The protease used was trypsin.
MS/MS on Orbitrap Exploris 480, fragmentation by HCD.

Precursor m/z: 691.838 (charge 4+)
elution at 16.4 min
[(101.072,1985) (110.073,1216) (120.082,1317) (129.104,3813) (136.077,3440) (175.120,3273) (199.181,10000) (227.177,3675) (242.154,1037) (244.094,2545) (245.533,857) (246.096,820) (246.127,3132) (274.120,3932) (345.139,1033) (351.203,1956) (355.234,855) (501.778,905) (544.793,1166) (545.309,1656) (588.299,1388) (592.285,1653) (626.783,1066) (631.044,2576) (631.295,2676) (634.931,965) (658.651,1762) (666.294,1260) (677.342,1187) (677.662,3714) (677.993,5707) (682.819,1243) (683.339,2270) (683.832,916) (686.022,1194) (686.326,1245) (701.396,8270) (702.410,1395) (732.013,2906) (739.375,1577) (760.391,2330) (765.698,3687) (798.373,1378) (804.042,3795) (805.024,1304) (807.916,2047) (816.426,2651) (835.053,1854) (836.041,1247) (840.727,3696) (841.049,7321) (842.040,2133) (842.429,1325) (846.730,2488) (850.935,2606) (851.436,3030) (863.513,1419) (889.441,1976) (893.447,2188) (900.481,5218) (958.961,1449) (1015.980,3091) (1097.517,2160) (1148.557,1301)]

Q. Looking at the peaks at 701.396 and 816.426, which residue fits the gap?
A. For a gap of 115.030, the match is aspartate (D), with residue mass 115.027.

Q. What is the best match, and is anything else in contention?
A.
#1 IIQDTYGGMGNHGGGAFSGKDPSKVDR - 99%

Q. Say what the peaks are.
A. 175.120 = y1 | 701.396 = y6 | 351.203 = y6²⁺ | 816.426 = y7 | 544.793 = y10²⁺ | 739.375 = y15²⁺ | 807.916 = y16²⁺ | 893.447 = y18²⁺ | 958.961 = y19²⁺ | 658.651 = y20³⁺ | 1015.980 = y21²⁺ | 677.662 = y21³⁺ | 1097.517 = y22²⁺ | 732.013 = y22³⁺ | 765.698 = y23³⁺ | 804.042 = y24³⁺ | 846.730 = y25³⁺ | 227.177 = b2 | 355.234 = b3 | 199.181 = a2 | 242.154 = IQ internal | 244.094 = QD internal | 101.072 = immonium Q | 110.073 = immonium H | 120.082 = immonium F | 136.077 = immonium Y | 677.993 = y21³⁺+i

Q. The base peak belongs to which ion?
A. That's a2 at m/z 199.181, in other words the first 2 residues (II), charge 1+, minus CO.

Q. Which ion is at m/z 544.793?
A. At m/z 544.793 the ion is y10²⁺, which denotes the last 10 residues (SGKDPSKVDR), charge 2+.